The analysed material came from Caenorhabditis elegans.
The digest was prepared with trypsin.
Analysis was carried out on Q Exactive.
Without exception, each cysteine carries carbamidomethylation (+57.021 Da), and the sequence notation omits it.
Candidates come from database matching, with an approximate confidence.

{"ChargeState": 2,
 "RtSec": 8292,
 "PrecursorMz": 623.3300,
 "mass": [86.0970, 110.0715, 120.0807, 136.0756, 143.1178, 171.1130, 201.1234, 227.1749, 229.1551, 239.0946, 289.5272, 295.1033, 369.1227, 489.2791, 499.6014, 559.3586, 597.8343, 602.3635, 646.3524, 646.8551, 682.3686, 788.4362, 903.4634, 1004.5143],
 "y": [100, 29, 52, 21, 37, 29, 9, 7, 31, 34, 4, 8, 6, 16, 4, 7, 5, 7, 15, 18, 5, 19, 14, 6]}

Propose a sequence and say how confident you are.
- GLATDWLNSLR - very strong, 99%

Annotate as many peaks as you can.
imm. L/I (86.0970) | a2 (143.1178) | b2 (171.1130) | internal SL (201.1234) | y4 (489.2791) | y5 (602.3635) | y6 (788.4362) | y7 (903.4634) | y8 (1004.5143)

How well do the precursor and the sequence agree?
A theoretical m/z of 623.3329 puts the error at -4.7 ppm.

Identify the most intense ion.
m/z 86.0970 is imm. L/I: the immonium ion of leucine or isoleucine.

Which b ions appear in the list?
b2.